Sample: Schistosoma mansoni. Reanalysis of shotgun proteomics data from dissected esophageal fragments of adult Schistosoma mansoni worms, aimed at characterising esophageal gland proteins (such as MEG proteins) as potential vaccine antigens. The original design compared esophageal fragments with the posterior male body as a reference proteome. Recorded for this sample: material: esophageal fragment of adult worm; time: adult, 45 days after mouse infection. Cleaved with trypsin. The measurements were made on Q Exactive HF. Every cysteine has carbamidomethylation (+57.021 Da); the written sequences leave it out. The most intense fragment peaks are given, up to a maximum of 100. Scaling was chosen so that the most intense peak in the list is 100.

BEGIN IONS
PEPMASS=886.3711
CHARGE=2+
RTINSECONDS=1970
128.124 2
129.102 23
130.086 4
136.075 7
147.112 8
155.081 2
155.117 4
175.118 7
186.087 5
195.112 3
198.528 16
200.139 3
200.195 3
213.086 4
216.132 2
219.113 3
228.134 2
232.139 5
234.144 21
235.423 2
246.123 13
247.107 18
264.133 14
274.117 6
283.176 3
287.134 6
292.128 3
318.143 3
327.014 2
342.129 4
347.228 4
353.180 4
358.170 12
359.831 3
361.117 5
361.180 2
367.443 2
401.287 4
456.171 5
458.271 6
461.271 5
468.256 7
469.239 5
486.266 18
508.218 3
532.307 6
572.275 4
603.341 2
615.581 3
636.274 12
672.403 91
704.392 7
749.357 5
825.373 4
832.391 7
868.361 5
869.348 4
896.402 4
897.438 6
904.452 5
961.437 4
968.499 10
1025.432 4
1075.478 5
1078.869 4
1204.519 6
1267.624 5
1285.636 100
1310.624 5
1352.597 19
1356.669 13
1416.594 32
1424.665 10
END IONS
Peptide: QYPDENEM(+15.99)IQM(+15.99)EGR
Confidence: good
Modified residues: oxidation on M8 and oxidation on M11
Monoisotopic mass: 1770.7189 Da
Precursor error: +4.9 ppm
Explained intensity: 19%
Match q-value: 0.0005
Species: Schistosoma mansoni
Neutral mass: 1770.728 Da
Order not fixed by the main ion series: Q1-Y2, P3-N6, E7-M8
Fragment ions: 175.118 [y1+], 232.139 [y2+], 361.180 [y3+], 508.218 [y4+], 636.274 [y5+], 749.357 [y6+], 1025.432 [y8+], 292.128 [b2+], 572.275 [y5-CH4SO+], 832.391 [y7-CH4SO+], 961.437 [y8-CH4SO+], 1075.478 [y9-CH4SO+], 1204.519 [y10-CH4SO+], 1416.594 [y12-CH4SO+], 274.117 [b2-H2O+], 264.133 [a2+], 136.075 [immonium Y]
Likely co-fragmented peptide: KTGQAPGYTYTAANISK (2+, m/z 885.95): 147.112 [y1+], 234.144 [y2+], 347.228 [y3+], 461.271 [y4+], 486.266 [b5+], 532.307 [y5+], 603.341 [y6+], 704.392 [y7+], 904.452 [b9+], 968.499 [y9+], 1285.636 [y12+], 1310.624 [b13+], 1356.669 [y13+], 1424.665 [b14+]